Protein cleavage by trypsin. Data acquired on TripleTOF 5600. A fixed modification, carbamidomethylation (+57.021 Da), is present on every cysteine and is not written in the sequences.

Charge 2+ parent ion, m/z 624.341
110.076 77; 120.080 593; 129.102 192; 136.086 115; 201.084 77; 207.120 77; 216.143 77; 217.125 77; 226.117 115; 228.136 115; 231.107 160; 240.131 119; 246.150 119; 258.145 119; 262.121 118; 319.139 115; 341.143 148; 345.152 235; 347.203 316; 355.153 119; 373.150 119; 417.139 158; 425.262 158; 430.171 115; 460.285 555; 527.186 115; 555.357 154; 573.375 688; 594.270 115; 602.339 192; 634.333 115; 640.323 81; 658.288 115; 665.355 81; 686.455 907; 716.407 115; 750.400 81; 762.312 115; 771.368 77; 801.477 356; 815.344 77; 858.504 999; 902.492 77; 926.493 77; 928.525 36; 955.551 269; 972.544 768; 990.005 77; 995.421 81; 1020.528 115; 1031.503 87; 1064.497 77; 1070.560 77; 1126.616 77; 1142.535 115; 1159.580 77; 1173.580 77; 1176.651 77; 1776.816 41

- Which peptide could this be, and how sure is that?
  AGFNGDILLTAR (prob. 99%)

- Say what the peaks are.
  {"y8": 858.504, "y6": 686.455, "y9": 972.544, "y5": 573.375, "imm(F)": 120.080, "y4": 460.285, "y7": 801.477, "y3": 347.203, "y5-H2O": 555.357, "b4-NH3": 373.150, "GFN internal": 319.139, "b5-NH3": 430.171, "b7-NH3": 658.288, "b8-NH3": 771.368, "y11": 1176.651}

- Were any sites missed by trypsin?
  No.

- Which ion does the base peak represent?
  That's y8 at m/z 858.504, in other words the last 8 residues (GDILLTAR), charge 1+.

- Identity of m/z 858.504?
  m/z 858.504 represents y8, namely the last 8 residues (GDILLTAR), charge 1+.

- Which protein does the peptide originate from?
  carbonyl reductase (NADPH) (H9NKK1), residues 26 to 37; the same sequence is also encoded elsewhere (other genes: 1).